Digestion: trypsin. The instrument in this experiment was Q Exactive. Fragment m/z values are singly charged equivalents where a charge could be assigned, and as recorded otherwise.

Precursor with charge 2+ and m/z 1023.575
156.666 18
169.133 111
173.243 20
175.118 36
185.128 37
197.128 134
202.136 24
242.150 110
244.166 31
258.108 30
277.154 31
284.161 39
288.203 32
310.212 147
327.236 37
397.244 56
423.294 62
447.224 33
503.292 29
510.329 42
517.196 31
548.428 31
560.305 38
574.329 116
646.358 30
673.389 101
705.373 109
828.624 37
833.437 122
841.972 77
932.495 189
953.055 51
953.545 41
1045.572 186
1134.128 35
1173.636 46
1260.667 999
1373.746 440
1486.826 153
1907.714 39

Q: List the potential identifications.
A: LYSPVLISQLVQMASQLR [high]

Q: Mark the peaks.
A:
internal PV-CO 169.133
y1 175.118
internal PV 197.128
internal QL 242.150
b2 277.154
internal SPV 284.161
y2 288.203
internal PVL 310.212
internal SPVL 397.244
internal PVLI 423.294
internal YSPV 447.224
y4 503.292
internal PVLIS 510.329
b5 560.305
y5 574.329
b6 673.389
y6 705.373
y15²⁺ 841.972
y8 932.495
y9 1045.572
y10 1173.636
y11 1260.667
y12 1373.746
y13 1486.826

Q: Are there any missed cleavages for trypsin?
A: None.